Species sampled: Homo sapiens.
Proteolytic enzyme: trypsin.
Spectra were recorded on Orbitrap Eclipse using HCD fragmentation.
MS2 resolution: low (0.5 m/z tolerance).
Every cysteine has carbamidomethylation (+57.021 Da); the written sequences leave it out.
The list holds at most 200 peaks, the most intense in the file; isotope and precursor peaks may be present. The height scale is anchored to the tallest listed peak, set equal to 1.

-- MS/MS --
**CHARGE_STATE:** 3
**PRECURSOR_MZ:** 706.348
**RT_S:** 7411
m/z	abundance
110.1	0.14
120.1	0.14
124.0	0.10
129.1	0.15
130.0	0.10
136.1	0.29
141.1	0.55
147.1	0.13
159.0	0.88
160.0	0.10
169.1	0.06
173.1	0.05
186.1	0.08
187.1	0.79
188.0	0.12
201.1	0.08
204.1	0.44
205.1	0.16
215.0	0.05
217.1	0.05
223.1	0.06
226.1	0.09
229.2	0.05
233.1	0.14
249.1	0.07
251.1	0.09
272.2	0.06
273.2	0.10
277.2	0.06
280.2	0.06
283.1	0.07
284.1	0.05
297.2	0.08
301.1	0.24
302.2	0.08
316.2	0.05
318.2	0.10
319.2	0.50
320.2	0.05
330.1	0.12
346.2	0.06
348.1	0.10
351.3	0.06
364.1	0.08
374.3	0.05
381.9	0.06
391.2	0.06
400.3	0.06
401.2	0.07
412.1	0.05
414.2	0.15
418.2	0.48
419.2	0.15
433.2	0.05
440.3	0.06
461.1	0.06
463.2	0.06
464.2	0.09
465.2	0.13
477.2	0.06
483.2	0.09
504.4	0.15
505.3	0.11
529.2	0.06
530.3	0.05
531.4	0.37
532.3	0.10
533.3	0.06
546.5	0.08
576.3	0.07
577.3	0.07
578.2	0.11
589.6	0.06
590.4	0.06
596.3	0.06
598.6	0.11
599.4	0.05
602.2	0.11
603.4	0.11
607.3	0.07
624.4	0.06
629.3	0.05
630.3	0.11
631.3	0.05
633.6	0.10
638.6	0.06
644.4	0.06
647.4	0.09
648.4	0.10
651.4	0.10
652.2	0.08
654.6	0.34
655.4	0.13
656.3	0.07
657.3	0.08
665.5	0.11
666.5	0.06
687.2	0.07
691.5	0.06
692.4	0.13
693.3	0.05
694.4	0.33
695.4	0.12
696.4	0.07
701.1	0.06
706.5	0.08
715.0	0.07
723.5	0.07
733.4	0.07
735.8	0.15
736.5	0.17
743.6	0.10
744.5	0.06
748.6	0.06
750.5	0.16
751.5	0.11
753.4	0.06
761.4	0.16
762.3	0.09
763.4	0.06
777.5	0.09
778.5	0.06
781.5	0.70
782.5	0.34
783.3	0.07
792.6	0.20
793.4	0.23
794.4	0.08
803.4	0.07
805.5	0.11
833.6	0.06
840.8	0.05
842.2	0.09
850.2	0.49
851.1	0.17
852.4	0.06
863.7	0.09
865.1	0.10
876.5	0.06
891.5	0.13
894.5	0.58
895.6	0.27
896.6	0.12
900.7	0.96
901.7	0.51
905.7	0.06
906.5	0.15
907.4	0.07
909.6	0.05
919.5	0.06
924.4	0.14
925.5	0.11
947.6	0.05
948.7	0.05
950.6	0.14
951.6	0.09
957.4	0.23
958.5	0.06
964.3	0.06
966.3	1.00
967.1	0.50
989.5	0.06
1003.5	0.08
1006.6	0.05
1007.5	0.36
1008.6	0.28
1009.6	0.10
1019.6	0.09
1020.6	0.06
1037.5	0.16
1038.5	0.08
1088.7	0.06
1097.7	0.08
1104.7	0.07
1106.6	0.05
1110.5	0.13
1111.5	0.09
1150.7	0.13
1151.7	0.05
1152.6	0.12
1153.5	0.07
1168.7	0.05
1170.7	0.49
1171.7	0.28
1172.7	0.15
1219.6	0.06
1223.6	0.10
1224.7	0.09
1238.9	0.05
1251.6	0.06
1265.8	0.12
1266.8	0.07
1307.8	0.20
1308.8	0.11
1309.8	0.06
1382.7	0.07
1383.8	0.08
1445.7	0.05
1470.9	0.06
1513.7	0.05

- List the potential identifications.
  GEMTDLYHYIISYIVDGK [99%]

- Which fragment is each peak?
  - 110.1: imm H
- 129.1: y1-H2O+
- 136.1: imm Y
- 147.1: y1+
- 159.0: a2+
- 169.1: b2-H2O+
- 187.1: b2+
- 204.1: y2+
- 318.2: b3+
- 319.2: y3+
- 400.3: y4-H2O+
- 418.2: y4+
- 504.4: y9++
- 531.4: y5+
- 532.3: y5+ isotope
- 647.4: b6+
- 654.6: y11++
- 694.4: y6+
- 695.4: y6+ isotope
- 781.5: y7+
- 782.5: y7+ isotope
- 792.6: y13++
- 850.2: y14++
- 876.5: y8-H2O+
- 894.5: y8+
- 895.6: y8+ isotope
- 900.7: y15++
- 947.6: b8+
- 966.3: y16++
- 1007.5: y9+
- 1008.6: y9+ isotope
- 1110.5: b9+
- 1111.5: b9+ isotope
- 1170.7: y10+
- 1171.7: y10+ isotope
- 1223.6: b10+
- 1224.7: b10+ isotope
- 1307.8: y11+
- 1308.8: y11+ isotope